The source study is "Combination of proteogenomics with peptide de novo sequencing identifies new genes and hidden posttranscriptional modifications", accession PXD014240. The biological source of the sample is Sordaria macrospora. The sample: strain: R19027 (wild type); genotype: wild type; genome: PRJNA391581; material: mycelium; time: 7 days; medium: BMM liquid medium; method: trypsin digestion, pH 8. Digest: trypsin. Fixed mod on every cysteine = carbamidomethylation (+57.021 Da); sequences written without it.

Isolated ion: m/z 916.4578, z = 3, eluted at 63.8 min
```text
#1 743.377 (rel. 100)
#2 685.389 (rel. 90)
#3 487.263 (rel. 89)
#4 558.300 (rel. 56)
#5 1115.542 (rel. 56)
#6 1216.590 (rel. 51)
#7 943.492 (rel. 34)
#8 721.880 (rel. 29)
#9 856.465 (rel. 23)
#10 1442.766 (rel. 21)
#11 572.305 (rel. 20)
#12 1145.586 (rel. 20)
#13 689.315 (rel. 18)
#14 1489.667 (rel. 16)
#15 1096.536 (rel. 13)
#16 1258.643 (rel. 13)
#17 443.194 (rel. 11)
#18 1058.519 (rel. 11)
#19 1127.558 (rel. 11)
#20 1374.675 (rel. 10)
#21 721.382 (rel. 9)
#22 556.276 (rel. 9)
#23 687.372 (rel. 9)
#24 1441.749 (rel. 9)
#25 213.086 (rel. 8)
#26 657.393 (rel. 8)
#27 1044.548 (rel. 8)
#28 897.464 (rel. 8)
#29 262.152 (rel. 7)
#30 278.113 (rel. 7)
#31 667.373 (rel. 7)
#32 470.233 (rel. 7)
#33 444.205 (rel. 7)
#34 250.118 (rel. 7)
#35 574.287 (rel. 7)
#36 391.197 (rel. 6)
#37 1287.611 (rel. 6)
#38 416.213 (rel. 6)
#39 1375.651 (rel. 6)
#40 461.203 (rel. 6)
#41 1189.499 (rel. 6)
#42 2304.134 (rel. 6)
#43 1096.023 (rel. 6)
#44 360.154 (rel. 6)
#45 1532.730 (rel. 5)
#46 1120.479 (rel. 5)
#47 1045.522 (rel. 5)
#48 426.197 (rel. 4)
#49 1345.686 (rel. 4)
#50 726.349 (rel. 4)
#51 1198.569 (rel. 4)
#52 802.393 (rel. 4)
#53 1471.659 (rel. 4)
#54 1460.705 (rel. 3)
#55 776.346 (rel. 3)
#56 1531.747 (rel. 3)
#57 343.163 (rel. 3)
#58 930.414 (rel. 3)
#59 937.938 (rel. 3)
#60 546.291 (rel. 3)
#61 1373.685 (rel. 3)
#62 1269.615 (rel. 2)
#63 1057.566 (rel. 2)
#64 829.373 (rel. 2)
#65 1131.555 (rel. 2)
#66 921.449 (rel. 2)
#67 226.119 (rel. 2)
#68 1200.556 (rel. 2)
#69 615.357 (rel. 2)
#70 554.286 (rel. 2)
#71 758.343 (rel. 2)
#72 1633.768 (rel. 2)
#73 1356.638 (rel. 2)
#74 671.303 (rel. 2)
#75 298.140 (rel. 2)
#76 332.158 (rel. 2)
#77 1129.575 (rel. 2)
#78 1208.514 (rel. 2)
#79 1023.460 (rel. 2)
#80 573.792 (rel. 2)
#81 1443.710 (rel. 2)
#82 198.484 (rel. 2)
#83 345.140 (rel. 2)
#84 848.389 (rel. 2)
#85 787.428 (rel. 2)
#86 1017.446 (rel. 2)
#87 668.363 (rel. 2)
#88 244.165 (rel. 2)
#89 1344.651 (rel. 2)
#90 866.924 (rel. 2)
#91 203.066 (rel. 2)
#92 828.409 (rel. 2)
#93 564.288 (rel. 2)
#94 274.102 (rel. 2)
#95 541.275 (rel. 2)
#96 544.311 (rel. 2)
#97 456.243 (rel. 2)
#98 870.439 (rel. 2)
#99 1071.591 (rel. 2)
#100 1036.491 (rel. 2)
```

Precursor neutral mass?
By the relation M = (m/z − 1.00728) × 3, M is 2746.352 Da.

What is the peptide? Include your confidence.
  KTGEGVIPDFTIDSATGDSLGQAPQSR [99%]

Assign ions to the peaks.
203.066 int(DS) | 213.086 int(PD) | 226.119 int(PQ) | 262.152 y2 | 274.102 int(DSA) | 343.163 int(GEGV) | 345.140 int(TGEG) | 360.154 int(PDF) | 416.213 b4 | 461.203 int(PDFT) | 470.233 y4-NH3 | 487.263 y4 | 541.275 y5-NH3 | 544.311 a6 | 554.286 b6-H2O | 558.300 y5 | 564.288 b11-H2O++ | 572.305 b6 | 574.287 int(PDFTI) | 657.393 a7 | 667.373 b7-H2O | 668.363 b7-NH3 | 685.389 b7 | 689.315 int(PDFTID) | 726.349 y7-NH3 | 743.377 y7 | 856.465 y8 | 897.464 b9 | 937.938 b19-NH3++ | 943.492 y9 | 1023.460 y20-NH3++ | 1044.548 b10 | 1058.519 y10 | 1115.542 y11 | 1127.558 b11-H2O | 1145.586 b11 | 1198.569 y12-H2O | 1216.590 y12 | 1269.615 y13-H2O | 1287.611 y13 | 1356.638 y14-H2O | 1373.685 b13 | 1374.675 y14 | 1443.710 b14-NH3 | 1460.705 b14 | 1471.659 y15-H2O | 1489.667 y15 | 1531.747 b15

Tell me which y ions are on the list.
y2, y4, y5, y7, y8, y9, y10, y11, y12, y13, y14 and y15.